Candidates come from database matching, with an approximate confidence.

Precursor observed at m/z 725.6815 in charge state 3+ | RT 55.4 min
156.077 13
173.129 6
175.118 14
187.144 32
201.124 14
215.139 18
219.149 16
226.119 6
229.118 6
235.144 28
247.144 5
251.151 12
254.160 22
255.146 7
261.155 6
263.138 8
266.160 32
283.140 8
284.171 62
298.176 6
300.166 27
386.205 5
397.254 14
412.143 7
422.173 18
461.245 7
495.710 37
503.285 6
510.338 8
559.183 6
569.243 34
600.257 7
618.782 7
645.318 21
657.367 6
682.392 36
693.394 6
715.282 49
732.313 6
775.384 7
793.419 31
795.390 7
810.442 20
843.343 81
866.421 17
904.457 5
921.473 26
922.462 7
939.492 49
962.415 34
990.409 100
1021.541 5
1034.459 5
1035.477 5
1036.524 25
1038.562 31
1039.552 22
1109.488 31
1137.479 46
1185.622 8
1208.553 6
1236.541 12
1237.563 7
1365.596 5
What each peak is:
mz,ion
284.171,y2+
397.254,y3+
510.338,y4+
682.392,y6+
810.442,y7+
939.492,y8+
1038.562,y9+
1185.622,y10+
254.160,b2+
600.257,b5+
715.282,b6+
843.343,b7+
422.173,b7++
990.409,b8+
495.710,b8++
1137.479,b9+
569.243,b9++
1236.541,b10+
618.782,b10++
1365.596,b11+
266.160,y2-H2O+
793.419,y7-NH3+
921.473,y8-H2O+
922.462,y8-NH3+
461.245,y8-H2O++
1021.541,y9-NH3+
962.415,a8+
1109.488,a9+
1208.553,a10+
201.124,internal-VE-CO
219.149,internal-FV-CO
229.118,internal-VE
247.144,internal-FV
251.151,internal-IH
559.183,internal-PGC(cam)ED
Possible identities:
#1 RPGC(cam)EDQFFVEQGDLIHK: near certain, 99%
Molecular formula: C95H143N27O30S | Matched intensity: 73% | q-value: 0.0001 | Order not shown by the fragments: R1-P2, G3-E5, G13-D14, H17-K18

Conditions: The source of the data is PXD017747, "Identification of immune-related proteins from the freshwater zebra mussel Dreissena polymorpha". Sampled organism(s): Dreissena polymorpha. The peptides result from digestion with trypsin. Spectra from Q Exactive HF.